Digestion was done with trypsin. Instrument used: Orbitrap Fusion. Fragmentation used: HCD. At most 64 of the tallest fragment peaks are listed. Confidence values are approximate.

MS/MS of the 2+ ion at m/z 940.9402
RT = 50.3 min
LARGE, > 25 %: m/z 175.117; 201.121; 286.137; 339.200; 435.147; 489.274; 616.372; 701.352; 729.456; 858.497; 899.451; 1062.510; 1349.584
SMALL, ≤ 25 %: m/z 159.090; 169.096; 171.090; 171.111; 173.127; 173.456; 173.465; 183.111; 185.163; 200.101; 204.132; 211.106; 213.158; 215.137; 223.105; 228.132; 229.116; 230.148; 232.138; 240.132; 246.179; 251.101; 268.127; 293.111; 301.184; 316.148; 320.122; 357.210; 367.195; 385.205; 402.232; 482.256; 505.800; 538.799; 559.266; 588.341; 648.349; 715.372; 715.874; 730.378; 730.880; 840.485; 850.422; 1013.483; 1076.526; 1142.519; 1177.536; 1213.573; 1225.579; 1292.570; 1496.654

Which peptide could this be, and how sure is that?
EVGVFGDDYPTPDGTGVR
Certainty: confident, 99%

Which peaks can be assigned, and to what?
175.117 is y1; 489.274 is y5; 701.352 is y7; 899.451 is y9; 1062.510 is y10; 1177.536 is y11; 1292.570 is y12; 1349.584 is y13; 1496.654 is y14; 229.116 is b2; 286.137 is b3; 385.205 is b4; 211.106 is b2-H2O; 268.127 is b3-H2O; 367.195 is b4-H2O; 201.121 is a2; 357.210 is a4; 320.122 is internal FGD; 435.147 is internal FGDD
Apparently also in the isolation window: YSISNTAEYGDYITGPK, 2+, precursor 939.94. Ions: 251.101 is b2; 301.184 is y3; 402.232 is y4; 850.422 is y8; 1013.483 is y9; 1142.519 is y10